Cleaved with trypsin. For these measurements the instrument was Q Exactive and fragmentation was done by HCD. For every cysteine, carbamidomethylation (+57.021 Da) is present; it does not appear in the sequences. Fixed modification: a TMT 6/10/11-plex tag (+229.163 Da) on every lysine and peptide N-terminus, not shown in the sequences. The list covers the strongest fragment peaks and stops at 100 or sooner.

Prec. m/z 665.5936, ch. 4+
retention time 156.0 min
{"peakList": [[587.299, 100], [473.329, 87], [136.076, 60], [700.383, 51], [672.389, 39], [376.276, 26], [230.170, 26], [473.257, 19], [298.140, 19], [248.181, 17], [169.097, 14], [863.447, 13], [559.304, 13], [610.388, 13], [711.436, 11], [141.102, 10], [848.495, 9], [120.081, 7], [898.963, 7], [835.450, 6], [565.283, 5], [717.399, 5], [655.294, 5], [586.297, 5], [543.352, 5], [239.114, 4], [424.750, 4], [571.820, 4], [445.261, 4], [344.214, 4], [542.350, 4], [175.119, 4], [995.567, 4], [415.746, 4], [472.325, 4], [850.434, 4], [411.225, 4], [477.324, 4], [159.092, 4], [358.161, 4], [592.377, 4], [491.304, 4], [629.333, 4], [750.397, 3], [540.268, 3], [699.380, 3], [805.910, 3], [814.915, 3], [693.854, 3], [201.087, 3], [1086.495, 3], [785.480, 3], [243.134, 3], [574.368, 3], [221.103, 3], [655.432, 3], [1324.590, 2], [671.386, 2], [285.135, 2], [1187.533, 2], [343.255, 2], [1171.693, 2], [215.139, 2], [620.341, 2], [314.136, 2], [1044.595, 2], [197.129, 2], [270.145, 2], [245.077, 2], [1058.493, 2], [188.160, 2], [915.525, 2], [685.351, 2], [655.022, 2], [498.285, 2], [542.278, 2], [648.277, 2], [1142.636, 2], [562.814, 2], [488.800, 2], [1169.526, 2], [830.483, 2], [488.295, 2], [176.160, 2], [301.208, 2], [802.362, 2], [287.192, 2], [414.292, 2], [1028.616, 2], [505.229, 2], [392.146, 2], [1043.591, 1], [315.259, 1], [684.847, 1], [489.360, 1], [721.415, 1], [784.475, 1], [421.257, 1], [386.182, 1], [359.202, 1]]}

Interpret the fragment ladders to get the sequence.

The precursor sits at m/z 665.5936 with charge 4+, so the neutral mass is 2658.345 Da.

Reading from the C-terminal end, the y series starts at water plus a proton (19.018):
y1 376.276: +357.258 = K(+229.16)
y2 473.329: +97.053 = P
y3 610.388: +137.059 = H
y4 711.436: +101.048 = T
y5 848.495: +137.059 = H
y6 995.567: +147.072 = F
y7 1142.636: +147.069 = F
What is left from the last y ion to MH+: 1516.72 = an unresolved gap

Take a proton (1.007) as the start and read the b series from the N-terminus:
b1 287.192: +286.185 = G with the terminal +229.16
b2 344.214: +57.022 = G
b3 473.257: +129.043 = E
b4 587.299: +114.042 = N
b5 700.383: +113.084 = L/I
b6 863.447: +163.064 = Y

Between the cleavages of b 863.447 and y 1142.636, by the precursor mass: 654.28 = an unresolved gap

That gives GGENLY{654.28}FFHTHPK; these steps do not settle the rest. Leu and Ile weigh the same, so both are written L.

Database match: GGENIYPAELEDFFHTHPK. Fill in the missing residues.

654.28 Da is PAELED, whose residues add up to 654.286.
Total: 2658.348 Da calculated, 2658.345 Da from the precursor.

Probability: 0.99
Fragment ions: 120.081: Imm-F; 136.076: Imm-Y; 141.102: int. PA-CO; 169.097: int. PA; 201.087: int. AE; 215.139: int. EL-CO; 221.103: int. HT-H2O; 230.170: cleaved tag; 239.114: int. HT; 243.134: int. EL; 245.077: int. ED; 285.135: int. FH; 287.192: b(1); 298.140: int. PAE; 344.214: b(2); 358.161: int. LED; 376.276: y(1); 386.182: int. FHT; 392.146: int. EDF; 411.225: int. PAEL; 415.746: y(5)-H2O^2; 424.750: y(5)^2; 445.261: a(3); 473.257: b(3); 473.329: y(2); 498.285: y(6)^2; 505.229: int. LEDF; 540.268: int. PAELE; 559.304: a(4); 562.814: y(7)-H2O^2; 571.820: y(7)^2; 587.299: b(4); 592.377: y(3)-H2O; 610.388: y(3); 629.333: y(8)^2; 655.294: int. PAELED; 672.389: a(5); 684.847: y(9)-H2O^2; 685.351: y(9)-H2O^2 13C; 693.854: y(9)^2; 700.383: b(5); 711.436: y(4); 750.397: y(10)^2; 805.910: y(11)-H2O^2; 814.915: y(11)^2; 830.483: y(5)-H2O; 835.450: a(6); 848.495: y(5); 850.434: y(12)^2; 863.447: b(6); 898.963: y(13)^2; 995.567: y(6); 1142.636: y(7)